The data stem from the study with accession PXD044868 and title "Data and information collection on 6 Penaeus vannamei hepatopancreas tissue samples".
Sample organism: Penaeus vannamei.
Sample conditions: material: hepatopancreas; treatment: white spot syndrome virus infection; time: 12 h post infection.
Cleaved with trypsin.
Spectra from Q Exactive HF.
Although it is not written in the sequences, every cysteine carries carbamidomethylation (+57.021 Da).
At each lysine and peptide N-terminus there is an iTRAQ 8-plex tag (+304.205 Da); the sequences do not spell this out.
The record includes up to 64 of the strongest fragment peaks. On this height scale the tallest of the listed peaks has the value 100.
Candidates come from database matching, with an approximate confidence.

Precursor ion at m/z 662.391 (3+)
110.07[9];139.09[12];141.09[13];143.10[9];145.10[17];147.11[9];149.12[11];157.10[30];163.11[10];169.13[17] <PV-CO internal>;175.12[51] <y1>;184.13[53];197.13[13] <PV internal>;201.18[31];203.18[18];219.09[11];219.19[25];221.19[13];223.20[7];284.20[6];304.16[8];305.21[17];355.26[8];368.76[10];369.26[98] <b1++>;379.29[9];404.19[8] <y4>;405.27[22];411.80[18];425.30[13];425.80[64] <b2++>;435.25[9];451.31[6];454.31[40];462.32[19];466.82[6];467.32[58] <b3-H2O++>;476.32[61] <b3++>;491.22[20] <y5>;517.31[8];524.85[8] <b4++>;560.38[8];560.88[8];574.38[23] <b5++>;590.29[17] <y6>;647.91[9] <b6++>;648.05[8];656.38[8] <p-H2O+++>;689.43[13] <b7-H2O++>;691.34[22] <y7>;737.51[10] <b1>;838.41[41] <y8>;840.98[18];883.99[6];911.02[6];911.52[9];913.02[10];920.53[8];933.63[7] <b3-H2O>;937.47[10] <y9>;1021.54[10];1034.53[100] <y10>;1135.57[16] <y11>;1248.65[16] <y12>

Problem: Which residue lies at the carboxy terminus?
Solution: Arginine (R)

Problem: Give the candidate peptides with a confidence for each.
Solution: KLTPVFTVSGGDR (almost certain)

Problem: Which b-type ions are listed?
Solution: b1, b2, b3, b4, b5 and b6.

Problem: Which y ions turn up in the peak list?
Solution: y1, y4, y5, y6, y7, y8, y9, y10, y11 and y12.